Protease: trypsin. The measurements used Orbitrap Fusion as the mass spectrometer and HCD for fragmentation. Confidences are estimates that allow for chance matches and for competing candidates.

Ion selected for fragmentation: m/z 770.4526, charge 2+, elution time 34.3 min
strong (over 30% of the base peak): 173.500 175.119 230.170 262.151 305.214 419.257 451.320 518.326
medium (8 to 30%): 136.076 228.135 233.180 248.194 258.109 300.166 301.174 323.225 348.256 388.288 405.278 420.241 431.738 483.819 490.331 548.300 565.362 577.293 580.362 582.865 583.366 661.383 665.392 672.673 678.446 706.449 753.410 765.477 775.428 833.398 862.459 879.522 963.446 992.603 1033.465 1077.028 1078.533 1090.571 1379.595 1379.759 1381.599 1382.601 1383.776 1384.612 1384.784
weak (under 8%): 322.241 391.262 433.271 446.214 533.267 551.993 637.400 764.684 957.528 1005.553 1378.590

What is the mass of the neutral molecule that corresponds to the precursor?
Evaluating 2 × (m/z − 1.00728) gives 1538.891 Da.

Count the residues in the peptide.
Length: 8 residues.

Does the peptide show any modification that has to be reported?
Reportable modification: yes; a TMTpro tag on the N-terminus and a TMTpro tag on K8.

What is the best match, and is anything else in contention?
(+304.21)-QDINSLNK(+304.21) [confident, 99%]

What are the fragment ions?
305.214 (cleaved tag); 451.320 (y1); 548.300 (b2); 565.362 (y2); 862.459 (b5); 992.603 (y6); 661.383 (b3); 765.477 (y4); 879.522 (y5); 405.278 (a1); 678.446 (y3); 775.428 (b4); 433.271 (b1); 957.528 (b6-H2O)

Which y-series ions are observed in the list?
y1, y2, y3, y4, y5 and y6.

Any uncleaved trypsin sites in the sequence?
No.

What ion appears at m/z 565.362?
mz=565.362; ion=y2; description=the last 2 residues (NK), charge 1+

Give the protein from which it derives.
Syntaxin-5 (Stx5, Q08851), residues 141 to 148.